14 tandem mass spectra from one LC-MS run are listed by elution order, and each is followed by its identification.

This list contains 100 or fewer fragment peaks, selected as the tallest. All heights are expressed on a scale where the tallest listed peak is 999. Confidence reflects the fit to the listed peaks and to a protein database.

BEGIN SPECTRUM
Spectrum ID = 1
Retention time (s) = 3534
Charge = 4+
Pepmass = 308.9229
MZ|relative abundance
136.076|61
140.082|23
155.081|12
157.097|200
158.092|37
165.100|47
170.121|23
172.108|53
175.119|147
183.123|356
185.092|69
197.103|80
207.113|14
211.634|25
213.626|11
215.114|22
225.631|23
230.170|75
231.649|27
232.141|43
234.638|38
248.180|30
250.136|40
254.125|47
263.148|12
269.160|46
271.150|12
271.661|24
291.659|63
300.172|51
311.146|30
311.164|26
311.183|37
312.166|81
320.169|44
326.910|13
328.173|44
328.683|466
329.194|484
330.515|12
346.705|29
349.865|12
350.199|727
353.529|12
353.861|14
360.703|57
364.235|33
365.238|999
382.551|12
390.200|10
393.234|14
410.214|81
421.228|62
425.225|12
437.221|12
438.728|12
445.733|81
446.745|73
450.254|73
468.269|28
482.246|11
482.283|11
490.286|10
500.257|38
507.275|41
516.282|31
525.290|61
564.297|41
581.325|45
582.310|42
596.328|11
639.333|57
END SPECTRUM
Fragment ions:
ion	m/z
y1	175.12
y2	232.14
y3	329.19
y3²⁺	165.10
y5²⁺	271.66
y6²⁺	300.17
y7²⁺	328.68
y8²⁺	410.21
y1-NH3	158.09
y2-NH3	215.11
y3-H2O	311.18
y3-NH3	312.17
y4-NH3	468.27
y4-NH3²⁺	234.64
y5-NH3	525.29
y5-NH3²⁺	263.15
y6-NH3	582.31
y6-NH3²⁺	291.66
y7-NH3	639.33
y7-NH3²⁺	320.17
int GGR	271.15
int GGGR	328.17
Imm-Y	136.08
cleaved tag	230.17
ID: (+229.16)-SPYGGGRPGR (0.99)

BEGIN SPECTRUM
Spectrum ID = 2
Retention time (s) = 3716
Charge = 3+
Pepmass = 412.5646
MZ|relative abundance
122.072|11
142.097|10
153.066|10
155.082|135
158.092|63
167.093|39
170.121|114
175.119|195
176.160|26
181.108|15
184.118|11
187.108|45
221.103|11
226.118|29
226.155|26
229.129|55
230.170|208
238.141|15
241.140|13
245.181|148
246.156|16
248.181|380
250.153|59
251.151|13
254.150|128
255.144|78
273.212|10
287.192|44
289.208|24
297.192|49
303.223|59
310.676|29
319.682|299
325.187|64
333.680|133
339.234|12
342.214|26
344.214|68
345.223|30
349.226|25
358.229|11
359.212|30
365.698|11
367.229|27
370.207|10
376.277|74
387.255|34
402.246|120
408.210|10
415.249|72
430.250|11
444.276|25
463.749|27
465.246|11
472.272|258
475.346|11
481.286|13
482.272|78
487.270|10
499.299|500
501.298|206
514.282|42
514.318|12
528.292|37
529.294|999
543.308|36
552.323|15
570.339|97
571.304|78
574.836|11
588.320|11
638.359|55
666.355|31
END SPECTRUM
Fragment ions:
ion	m/z
y1	175.12
y5	499.30
y5²⁺	250.15
y6	570.34
y7²⁺	359.21
b4	666.36
y1-NH3	158.09
y2-NH3	255.14
y5-NH3	482.27
a4	638.36
cleaved tag	230.17
ID: (+229.16)-MSAFAGLGPR (0.90)

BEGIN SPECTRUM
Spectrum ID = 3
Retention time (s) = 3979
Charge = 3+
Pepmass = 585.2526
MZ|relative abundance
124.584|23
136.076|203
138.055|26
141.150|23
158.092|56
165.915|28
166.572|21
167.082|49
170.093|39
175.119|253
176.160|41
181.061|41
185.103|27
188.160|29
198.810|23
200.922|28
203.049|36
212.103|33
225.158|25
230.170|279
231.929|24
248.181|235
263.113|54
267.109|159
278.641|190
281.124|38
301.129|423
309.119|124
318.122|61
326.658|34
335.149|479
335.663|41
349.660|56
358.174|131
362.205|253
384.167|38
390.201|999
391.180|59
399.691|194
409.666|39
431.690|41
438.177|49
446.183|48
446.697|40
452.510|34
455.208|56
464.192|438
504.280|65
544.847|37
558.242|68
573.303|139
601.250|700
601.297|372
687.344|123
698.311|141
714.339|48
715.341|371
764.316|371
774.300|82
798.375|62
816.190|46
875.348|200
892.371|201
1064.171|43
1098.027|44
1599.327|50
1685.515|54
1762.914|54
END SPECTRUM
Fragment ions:
ion	m/z
y1	175.12
y2	335.15
y3	464.19
y4	601.25
y4²⁺	301.13
y5	764.32
y6	892.37
b1	390.20
b3	601.30
b4	715.34
y1-NH3	158.09
y2-NH3	318.12
y3-H2O	446.18
y6-NH3	875.35
y6-NH3²⁺	438.18
b4-NH3	698.31
b5-CH4SO	798.38
a1	362.21
a3	573.30
a4	687.34
int PN	212.10
int HE	267.11
Imm-Y	136.08
cleaved tag	230.17
ID: (+229.16)-C(+57.02)PNNM(+15.99)QYHEC(+57.02)R (0.99)

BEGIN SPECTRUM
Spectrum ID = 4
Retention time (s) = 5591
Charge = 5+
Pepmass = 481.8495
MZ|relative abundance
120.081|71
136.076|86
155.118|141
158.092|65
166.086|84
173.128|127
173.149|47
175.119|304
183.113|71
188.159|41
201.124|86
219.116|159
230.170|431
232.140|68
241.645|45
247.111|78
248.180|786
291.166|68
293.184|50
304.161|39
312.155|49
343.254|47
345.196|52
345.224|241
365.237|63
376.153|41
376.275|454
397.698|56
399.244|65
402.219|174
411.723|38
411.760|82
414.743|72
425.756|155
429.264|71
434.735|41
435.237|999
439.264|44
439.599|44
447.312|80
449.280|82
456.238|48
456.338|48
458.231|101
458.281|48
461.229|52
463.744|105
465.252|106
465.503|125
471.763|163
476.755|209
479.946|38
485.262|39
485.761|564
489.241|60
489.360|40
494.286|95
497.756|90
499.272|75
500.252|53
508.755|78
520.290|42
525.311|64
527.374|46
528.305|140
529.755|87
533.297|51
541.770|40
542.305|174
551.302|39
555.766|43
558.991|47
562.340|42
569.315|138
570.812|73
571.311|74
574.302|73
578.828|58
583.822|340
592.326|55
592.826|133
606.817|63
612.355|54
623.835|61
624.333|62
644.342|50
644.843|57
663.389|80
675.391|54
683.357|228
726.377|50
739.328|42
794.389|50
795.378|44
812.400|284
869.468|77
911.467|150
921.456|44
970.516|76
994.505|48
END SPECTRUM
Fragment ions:
ion	m/z
y1	175.12
y3	345.22
y4²⁺	241.65
y5	569.32
y6	683.36
y7	812.40
y8	911.47
y8²⁺	456.24
y9²⁺	529.76
y14²⁺	794.39
b8²⁺	574.30
y1-NH3	158.09
y4-NH3	465.25
y5-H2O	551.30
y7-NH3	795.38
y7-H2O²⁺	397.70
y9-CH4SO	994.51
y9-CH4SO²⁺	497.76
b6-CH4SO	869.47
b6-H2O²⁺	458.23
b7-CH4SO	970.52
b7-H2O²⁺	508.76
cleaved tag	230.17
ID: (+229.16)-M(+15.99)RPSTDTITVM(+15.99)VENSHGLR (0.99)

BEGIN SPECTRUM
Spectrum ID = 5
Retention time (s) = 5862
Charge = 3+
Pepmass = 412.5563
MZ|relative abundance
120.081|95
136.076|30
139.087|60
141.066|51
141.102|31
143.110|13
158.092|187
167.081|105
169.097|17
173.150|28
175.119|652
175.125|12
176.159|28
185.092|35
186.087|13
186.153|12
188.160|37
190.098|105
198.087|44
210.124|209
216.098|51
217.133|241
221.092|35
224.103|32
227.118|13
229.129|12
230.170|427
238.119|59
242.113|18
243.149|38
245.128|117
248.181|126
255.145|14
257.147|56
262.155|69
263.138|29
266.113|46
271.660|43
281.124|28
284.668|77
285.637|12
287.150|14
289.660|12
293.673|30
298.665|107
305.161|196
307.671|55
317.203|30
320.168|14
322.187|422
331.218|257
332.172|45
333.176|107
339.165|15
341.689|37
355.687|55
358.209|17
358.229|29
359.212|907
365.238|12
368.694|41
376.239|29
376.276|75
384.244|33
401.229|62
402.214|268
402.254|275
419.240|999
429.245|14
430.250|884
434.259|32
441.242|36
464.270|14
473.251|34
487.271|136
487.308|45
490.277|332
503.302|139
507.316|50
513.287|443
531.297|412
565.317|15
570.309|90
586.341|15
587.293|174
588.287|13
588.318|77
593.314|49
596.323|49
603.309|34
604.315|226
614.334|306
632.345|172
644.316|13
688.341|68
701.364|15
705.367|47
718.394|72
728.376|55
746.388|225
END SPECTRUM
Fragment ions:
ion	m/z
y1	175.12
y2	322.19
y3	419.24
y3²⁺	210.12
y4	490.28
y5	604.32
y6	705.37
b1	359.21
b2	430.25
b3	531.30
b4	632.35
b5	746.39
y1-NH3	158.09
y2-NH3	305.16
y3-H2O	401.23
y3-NH3	402.21
y4-NH3	473.25
y5-NH3	587.29
y6-NH3	688.34
b3-H2O	513.29
b4-H2O	614.33
b5-H2O	728.38
a1	331.22
a2	402.25
a3	503.30
a5	718.39
int AP-CO	141.10
int AP	169.10
int NA	186.09
int TN-H2O	198.09
int TN	216.10
int PF-CO	217.13
int PF	245.13
Imm-F	120.08
cleaved tag	230.17
ID: (+229.16)-EATTNAPFR (0.99)

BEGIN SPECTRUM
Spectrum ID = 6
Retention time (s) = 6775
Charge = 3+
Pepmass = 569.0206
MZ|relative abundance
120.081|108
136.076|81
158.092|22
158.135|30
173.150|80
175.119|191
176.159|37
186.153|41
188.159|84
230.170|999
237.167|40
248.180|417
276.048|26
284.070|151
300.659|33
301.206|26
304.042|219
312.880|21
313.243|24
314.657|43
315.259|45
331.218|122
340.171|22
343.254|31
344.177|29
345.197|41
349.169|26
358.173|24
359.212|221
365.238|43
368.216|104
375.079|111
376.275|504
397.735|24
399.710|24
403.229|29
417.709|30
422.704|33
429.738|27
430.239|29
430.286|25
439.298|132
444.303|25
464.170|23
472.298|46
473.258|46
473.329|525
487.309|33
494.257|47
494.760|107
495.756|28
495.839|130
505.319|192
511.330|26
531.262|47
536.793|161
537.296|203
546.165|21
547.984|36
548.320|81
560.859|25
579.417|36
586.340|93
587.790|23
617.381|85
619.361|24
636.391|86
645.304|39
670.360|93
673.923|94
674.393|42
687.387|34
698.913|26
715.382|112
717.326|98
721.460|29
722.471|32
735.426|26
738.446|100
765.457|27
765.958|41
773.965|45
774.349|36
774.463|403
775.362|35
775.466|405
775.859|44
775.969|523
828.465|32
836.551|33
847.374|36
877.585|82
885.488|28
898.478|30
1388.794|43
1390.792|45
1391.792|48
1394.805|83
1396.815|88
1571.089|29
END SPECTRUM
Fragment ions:
ion	m/z
y1	376.28
y4	877.59
y4²⁺	439.30
y5²⁺	495.84
y7²⁺	617.38
y8²⁺	673.92
b1	359.21
b2	472.30
b3	586.34
b4	715.38
b5	828.47
b6	885.49
a1	331.22
a2	444.30
a4	687.39
cleaved tag	230.17
ID: (+229.16)-ELNELGSK(+229.16)K(+229.16) (0.99)

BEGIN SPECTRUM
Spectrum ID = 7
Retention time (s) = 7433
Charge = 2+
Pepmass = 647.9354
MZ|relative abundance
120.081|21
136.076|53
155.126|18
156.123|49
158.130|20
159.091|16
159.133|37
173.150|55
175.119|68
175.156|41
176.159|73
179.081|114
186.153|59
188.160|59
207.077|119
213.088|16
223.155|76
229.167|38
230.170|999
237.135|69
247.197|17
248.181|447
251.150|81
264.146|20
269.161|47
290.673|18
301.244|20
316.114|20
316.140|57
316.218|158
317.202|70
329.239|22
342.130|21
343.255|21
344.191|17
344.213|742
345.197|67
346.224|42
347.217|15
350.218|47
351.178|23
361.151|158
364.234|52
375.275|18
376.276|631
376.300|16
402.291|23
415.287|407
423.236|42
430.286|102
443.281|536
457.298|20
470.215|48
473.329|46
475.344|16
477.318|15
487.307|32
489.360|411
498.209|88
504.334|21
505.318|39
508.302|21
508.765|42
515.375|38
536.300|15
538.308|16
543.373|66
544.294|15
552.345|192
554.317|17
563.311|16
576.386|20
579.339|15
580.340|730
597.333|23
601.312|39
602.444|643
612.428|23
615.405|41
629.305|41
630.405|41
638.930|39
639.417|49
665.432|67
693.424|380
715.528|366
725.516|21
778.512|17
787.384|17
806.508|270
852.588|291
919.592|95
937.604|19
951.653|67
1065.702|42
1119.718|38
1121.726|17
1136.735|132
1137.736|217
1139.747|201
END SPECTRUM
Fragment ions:
ion	m/z
y1	376.28
y2	489.36
y3	602.44
y4	715.53
y5	852.59
y6	951.65
b1	344.21
b2	443.28
b3	580.34
b4	693.42
b4²⁺	347.22
b5	806.51
b6	919.59
b3-NH3	563.31
a1	316.22
a2	415.29
a3	552.35
a4	665.43
a5	778.51
prec-H2O²⁺	638.93
prec-NH3²⁺	639.42
int HI-CO	223.16
int VH	237.14
int HI	251.15
int VHI	350.22
int HIL	364.23
int HILL	477.32
cleaved tag	230.17
ID: (+229.16)-NVHILLK(+229.16) (0.99)

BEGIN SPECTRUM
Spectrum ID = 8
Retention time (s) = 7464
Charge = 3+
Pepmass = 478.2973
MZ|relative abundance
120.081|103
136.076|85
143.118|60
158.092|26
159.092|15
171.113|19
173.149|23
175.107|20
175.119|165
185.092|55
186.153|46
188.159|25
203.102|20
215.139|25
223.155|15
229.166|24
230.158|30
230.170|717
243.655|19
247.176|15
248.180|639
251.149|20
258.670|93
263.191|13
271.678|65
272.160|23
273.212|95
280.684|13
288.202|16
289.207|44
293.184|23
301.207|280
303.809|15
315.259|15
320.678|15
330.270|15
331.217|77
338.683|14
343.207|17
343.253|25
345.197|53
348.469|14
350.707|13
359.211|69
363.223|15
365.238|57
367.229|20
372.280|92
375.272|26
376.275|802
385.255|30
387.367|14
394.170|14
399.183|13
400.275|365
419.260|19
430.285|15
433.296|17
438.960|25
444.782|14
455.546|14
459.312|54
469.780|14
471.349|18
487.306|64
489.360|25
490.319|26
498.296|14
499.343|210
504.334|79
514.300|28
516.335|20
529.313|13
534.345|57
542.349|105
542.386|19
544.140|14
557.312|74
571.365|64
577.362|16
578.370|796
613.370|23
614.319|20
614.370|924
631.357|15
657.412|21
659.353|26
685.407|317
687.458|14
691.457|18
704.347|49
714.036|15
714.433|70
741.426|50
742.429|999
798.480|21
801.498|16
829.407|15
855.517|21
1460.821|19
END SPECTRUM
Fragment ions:
ion	m/z
y1	376.28
y3	578.37
y4	691.46
b1	301.21
b2	400.28
b3	499.34
b4	614.37
b5	685.41
b6	742.43
b7	855.52
y2-H2O	459.31
y2-H2O²⁺	230.16
y3-H2O²⁺	280.68
y6-H2O	801.50
a1	273.21
a2	372.28
a3	471.35
a5	657.41
a6	714.43
int GI-CO	143.12
int GI	171.11
int TT-CO	175.11
int TT-H2O	185.09
int TT	203.10
int IT	215.14
int GIT	272.16
cleaved tag	230.17
ID: (+229.16)-AVVDAGITTK(+229.16) (0.99)

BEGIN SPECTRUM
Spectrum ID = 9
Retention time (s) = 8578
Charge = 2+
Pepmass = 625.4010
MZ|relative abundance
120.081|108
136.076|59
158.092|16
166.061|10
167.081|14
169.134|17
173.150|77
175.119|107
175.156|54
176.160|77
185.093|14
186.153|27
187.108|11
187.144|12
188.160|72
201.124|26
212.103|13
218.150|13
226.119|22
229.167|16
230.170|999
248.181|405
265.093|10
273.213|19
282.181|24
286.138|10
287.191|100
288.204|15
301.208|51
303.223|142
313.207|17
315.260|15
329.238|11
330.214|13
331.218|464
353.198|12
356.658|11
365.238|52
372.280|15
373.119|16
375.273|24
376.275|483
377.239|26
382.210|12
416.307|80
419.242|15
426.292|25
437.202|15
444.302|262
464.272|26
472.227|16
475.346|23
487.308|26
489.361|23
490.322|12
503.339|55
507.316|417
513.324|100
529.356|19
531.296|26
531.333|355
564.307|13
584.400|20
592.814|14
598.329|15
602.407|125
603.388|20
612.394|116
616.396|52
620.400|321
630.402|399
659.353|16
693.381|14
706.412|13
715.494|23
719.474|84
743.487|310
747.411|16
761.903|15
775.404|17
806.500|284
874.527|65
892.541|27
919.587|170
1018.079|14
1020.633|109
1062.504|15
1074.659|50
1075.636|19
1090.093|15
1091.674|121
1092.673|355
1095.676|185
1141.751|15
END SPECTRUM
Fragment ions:
ion	m/z
y1	376.28
y2	507.32
y3	620.40
y4	719.47
y5	806.50
y6	919.59
b1	331.22
b2	444.30
b3	531.33
b4	630.40
b5	743.49
b6	874.53
b2-H2O	426.29
b3-H2O	513.32
b4-H2O	612.39
a1	303.22
a2	416.31
a3	503.34
a4	602.41
a5	715.49
prec-H2O²⁺	616.40
int SV	187.11
int IS	201.12
cleaved tag	230.17
ID: (+229.16)-TISVIMK(+229.16) (0.99)

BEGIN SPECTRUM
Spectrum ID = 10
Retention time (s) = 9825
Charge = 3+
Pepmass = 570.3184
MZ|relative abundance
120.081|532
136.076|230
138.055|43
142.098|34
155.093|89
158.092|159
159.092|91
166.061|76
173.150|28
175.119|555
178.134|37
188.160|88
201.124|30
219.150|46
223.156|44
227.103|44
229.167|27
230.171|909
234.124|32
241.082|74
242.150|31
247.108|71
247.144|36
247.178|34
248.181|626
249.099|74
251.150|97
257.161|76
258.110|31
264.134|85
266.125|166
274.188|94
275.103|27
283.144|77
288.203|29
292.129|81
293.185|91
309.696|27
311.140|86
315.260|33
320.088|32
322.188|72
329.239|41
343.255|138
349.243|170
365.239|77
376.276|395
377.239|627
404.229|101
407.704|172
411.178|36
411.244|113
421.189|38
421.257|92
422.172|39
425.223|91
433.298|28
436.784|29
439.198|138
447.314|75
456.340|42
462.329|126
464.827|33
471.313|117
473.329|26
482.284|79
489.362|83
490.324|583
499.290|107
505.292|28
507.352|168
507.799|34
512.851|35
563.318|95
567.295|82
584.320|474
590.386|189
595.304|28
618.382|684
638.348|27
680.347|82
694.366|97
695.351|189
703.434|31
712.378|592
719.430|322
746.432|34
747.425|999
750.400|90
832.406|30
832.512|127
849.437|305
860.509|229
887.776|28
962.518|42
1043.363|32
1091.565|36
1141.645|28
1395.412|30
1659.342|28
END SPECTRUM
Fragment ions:
ion	m/z
y1	175.12
y2	274.19
y3	421.26
y4	584.32
y5	712.38
y6	849.44
y6²⁺	425.22
y7	962.52
y8	1091.57
b1	377.24
b2	490.32
b3	618.38
b4	747.43
b5	860.51
b6²⁺	499.29
b7²⁺	563.32
y1-NH3	158.09
y2-NH3	257.16
y3-NH3	404.23
y4-NH3	567.30
y5-NH3	695.35
y6-NH3	832.41
a1	349.24
a2	462.33
a3	590.39
a4	719.43
a5	832.51
int FV-CO	219.15
int LH-CO	223.16
int LQ	242.15
int FV	247.14
int LH	251.15
int QE	258.11
int QY-CO	264.13
int HQ	266.13
int YF-CO	283.14
int QY	292.13
int YF	311.14
int QYF	439.20
Imm-F	120.08
Imm-Y	136.08
cleaved tag	230.17
ID: (+229.16)-FLQELHQYFVR (0.99)

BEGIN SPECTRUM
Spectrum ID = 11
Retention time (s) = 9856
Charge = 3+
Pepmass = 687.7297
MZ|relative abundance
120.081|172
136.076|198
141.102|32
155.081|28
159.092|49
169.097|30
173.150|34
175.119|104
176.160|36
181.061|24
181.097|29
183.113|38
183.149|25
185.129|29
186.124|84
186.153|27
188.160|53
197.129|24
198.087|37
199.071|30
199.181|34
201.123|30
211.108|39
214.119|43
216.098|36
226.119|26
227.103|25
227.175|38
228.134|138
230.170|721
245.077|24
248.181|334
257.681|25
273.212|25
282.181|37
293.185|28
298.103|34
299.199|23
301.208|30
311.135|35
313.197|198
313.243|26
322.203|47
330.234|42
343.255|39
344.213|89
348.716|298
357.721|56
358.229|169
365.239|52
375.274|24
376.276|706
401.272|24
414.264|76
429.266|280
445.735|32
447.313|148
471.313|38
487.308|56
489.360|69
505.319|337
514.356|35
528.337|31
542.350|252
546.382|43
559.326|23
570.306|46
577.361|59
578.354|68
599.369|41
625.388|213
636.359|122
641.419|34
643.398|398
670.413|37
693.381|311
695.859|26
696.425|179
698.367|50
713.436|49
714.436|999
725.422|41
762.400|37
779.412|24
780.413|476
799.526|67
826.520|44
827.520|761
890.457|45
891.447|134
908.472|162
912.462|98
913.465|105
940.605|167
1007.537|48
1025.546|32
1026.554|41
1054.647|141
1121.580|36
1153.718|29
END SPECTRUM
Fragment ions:
ion	m/z
y1	376.28
y2	505.32
y3	636.36
y4	693.38
y5	780.41
y6	908.47
y7	1007.54
y8	1121.58
b1	358.23
b2	429.27
b3	542.35
b4	643.40
b5	714.44
b6	827.52
b7	940.61
b8	1054.65
b9	1153.72
y2-H2O	487.31
y5-H2O	762.40
y6-H2O	890.46
y6-NH3	891.45
y6-H2O²⁺	445.74
b4-H2O	625.39
b5-H2O	696.43
a1	330.23
a2	401.27
a3	514.36
a6	799.53
int AI	185.13
int NV-CO	186.12
int QS-H2O	198.09
int LL-CO	199.18
int NV	214.12
int QS	216.10
int LL	227.18
int LN	228.13
cleaved tag	230.17
ID: (+229.16)-QAITALLNVQSGMEK(+229.16) (0.99)

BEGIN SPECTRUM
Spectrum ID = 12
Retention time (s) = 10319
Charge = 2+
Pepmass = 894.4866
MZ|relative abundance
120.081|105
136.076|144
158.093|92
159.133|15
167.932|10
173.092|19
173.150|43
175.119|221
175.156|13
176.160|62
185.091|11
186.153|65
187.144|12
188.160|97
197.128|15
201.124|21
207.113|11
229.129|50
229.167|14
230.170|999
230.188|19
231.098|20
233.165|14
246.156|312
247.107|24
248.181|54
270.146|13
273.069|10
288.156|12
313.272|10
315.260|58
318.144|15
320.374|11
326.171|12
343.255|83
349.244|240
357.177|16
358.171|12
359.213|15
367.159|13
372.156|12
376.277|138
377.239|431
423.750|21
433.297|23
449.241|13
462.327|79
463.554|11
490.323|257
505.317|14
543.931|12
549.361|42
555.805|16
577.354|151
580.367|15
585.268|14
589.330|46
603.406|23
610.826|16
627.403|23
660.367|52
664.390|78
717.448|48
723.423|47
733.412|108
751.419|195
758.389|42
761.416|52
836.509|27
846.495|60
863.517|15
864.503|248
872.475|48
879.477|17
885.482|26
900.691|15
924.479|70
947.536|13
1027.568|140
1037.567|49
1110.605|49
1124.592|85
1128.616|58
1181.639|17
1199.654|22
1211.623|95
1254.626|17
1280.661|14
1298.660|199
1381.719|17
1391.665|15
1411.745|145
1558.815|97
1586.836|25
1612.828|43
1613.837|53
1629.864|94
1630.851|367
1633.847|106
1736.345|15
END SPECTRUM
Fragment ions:
ion	m/z
y1	175.12
y2	246.16
y5	589.33
y6	660.37
y7	761.42
y8	924.48
y9	1037.57
y10	1124.59
y11	1211.62
y12	1298.66
y13	1411.75
b1	377.24
b2	490.32
b3	577.35
b4	664.39
b5	751.42
b6	864.50
b7	1027.57
b8	1128.62
b9	1199.65
y1-NH3	158.09
y2-NH3	229.13
y3-NH3	358.17
y12-H2O	1280.66
b5-H2O	733.41
b6-H2O	846.50
b8-H2O	1110.61
b9-H2O	1181.64
a1	349.24
a2	462.33
a3	549.36
a5	723.42
a6	836.51
prec-H2O²⁺	885.48
int TA	173.09
int LS	201.12
int TE	231.10
int LSS-H2O	270.15
int LSS	288.16
int LYTA	449.24
Imm-F	120.08
Imm-Y	136.08
cleaved tag	230.17
ID: (+229.16)-FLSSSLYTALTEAR (0.99)

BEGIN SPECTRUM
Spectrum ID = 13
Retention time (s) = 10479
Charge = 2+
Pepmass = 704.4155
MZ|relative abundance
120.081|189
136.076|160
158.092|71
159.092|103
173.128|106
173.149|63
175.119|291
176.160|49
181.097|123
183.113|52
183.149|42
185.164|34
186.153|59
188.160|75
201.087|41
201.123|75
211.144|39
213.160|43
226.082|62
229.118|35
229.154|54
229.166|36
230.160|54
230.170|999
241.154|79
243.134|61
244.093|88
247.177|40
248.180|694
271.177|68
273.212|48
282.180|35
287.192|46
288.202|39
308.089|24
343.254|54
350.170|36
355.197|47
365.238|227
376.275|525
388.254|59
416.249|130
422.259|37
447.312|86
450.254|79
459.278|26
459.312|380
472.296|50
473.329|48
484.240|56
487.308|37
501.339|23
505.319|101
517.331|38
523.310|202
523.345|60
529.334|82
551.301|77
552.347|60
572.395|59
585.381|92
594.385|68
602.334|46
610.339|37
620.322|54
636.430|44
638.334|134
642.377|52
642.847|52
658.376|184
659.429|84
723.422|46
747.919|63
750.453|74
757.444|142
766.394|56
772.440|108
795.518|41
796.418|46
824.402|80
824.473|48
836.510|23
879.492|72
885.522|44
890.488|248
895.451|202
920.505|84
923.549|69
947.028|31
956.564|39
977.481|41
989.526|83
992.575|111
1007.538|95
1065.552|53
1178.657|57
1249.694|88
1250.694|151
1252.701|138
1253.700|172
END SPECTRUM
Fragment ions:
ion	m/z
y1	175.12
y2	288.20
y6	750.45
y7	879.49
y8	992.58
b1	416.25
b2	529.33
b3	658.38
b4	757.44
b5	920.51
b6	1007.54
y1-NH3	158.09
y2-NH3	271.18
b6-H2O	989.53
a1	388.25
a2	501.34
Imm-Y	136.08
Imm-W	159.09
cleaved tag	230.17
ID: (+229.16)-WIEVYSLLR (0.99)

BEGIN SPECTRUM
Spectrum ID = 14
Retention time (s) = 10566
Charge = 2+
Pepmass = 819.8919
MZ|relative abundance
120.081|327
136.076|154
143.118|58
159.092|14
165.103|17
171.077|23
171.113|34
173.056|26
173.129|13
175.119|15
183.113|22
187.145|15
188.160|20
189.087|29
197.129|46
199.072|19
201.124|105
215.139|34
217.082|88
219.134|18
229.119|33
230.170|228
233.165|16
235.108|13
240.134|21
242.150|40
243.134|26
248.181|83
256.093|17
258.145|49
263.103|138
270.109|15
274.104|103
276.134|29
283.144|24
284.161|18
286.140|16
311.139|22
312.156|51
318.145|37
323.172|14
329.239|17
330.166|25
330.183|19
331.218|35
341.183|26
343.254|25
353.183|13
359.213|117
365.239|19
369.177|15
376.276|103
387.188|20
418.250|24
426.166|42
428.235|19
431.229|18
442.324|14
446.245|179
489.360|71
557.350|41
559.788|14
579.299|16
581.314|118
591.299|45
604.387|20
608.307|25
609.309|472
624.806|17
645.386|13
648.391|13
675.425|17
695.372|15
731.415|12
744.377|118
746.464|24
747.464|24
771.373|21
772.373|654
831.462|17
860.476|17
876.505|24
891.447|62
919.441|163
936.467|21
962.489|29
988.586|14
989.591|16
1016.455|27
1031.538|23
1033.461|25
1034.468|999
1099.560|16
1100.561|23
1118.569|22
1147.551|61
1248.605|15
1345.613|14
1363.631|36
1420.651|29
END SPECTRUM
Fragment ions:
ion	m/z
y2	219.13
b1	359.21
b2	446.25
b3	609.31
b4	772.37
b5	919.44
b6	1034.47
b7	1147.55
b8	1248.61
b9	1363.63
b10	1420.65
y2-H2O	201.12
y3-H2O	258.15
b2-H2O	428.24
b3-H2O	591.30
b6-H2O	1016.46
b9-H2O	1345.61
a1	331.22
a2	418.25
a3	581.31
a4	744.38
a5	891.45
int GL-CO	143.12
int GL	171.11
int DG	173.06
int LT-CO	187.15
int TD-CO	189.09
int LT-H2O	197.13
int TD-H2O	199.07
int LT	215.14
int TD	217.08
int DL	229.12
int FD-CO	235.11
int TDG-H2O	256.09
int FD	263.10
int TDG	274.10
int YF-CO	283.14
int DGL	286.14
int YF	311.14
int DLT-H2O	312.16
int DLT	330.17
int LTDG	387.19
int YFD	426.17
Imm-F	120.08
Imm-Y	136.08
cleaved tag	230.17
ID: (+229.16)-ESYYFDLTDGLS (0.99)

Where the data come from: The origin of the sample is Homo sapiens. Proteogenomic study of lung adenocarcinoma in never-smokers lacking EGFR and ALK alterations, integrating genome, transcriptome and TMT-based proteome and phosphoproteome of tumors and adjacent normal tissue. Tumors were classified into proliferation, immune, angiogenesis and metabolism subgroups with distinct outcomes. Each run is one high-pH fraction of a TMT 10-plex set mixing several patients' samples. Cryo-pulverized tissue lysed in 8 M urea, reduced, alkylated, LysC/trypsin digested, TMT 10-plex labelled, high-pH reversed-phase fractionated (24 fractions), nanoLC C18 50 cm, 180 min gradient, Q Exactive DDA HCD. Conditions of this sample: material: lung tissue; clinical group: never-smoker lung adenocarcinoma without EGFR or ALK alteration; extract: tryptic peptides, high-pH reversed-phase fraction, global proteome; fraction: 1. Digestion enzyme: trypsin. Run on Q Exactive, fragmented with HCD.